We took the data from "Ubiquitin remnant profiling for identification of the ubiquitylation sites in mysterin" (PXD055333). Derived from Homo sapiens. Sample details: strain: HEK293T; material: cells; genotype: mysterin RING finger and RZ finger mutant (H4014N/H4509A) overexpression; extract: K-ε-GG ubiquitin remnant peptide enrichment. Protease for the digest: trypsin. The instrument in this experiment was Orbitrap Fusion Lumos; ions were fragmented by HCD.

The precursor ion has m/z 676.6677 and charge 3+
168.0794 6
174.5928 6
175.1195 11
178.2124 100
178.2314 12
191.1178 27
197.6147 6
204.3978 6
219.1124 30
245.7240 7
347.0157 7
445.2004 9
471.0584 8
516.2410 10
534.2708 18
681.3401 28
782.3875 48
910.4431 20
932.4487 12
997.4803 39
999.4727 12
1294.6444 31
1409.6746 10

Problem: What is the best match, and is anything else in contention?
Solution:
1) FAASK(gg)DPTVSQTFMLDR (confident)

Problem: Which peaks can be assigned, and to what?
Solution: [(175.12, "y1"), (534.27, "y4"), (681.34, "y5"), (782.39, "y6"), (910.44, "y7"), (997.48, "y8"), (1294.64, "y11"), (1409.67, "y12"), (219.11, "b2"), (932.45, "b8"), (191.12, "a2"), (516.24, "ASK(gg)D internal")]

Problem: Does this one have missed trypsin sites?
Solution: Missed cleavages: none.

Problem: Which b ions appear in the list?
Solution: b2 and b8.